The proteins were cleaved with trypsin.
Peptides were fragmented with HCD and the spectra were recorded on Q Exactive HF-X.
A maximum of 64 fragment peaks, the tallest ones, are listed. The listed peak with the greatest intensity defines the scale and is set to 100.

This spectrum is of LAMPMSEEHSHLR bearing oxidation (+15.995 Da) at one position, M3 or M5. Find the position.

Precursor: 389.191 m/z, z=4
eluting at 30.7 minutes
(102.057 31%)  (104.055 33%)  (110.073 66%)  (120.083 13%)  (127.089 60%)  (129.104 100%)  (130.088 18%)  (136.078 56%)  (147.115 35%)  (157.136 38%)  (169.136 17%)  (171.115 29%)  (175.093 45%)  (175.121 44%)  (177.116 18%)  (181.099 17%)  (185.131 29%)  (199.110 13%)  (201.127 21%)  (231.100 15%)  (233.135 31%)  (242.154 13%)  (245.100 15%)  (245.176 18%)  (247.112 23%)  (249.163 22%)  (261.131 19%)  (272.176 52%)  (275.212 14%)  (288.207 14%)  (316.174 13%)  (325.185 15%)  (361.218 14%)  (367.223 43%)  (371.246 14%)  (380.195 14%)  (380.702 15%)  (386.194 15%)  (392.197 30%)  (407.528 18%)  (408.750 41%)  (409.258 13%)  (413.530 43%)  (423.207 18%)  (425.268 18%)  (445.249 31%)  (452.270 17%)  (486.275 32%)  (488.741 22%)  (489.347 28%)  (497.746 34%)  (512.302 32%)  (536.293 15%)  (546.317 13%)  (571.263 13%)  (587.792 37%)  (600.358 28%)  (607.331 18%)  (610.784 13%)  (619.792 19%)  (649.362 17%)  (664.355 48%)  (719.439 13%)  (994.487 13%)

Looking at y10+++ at 413.530, y9++ at 571.263 and y10++ at 619.792, the match is with M5, not with M3. The peptide is LAMPM[+15.9949]SEEHSHLR, with the modification on M5.

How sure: 99%
Explained peaks:
  102.06 immonium E
  104.06 immonium M
  110.07 immonium H
  157.14 a2
  175.12 y1
  185.13 b2
  288.21 y2
  316.17 b3
  325.19 y5++
  380.70 y6-H2O++
  413.53 y10+++
  425.27 y3
  488.74 y8-H2O++
  497.75 y8++
  512.30 y4
  571.26 y9++
  587.79 y10-CH4SO++
  610.78 y10-H2O++
  619.79 y10++
  649.36 y5
  994.49 y8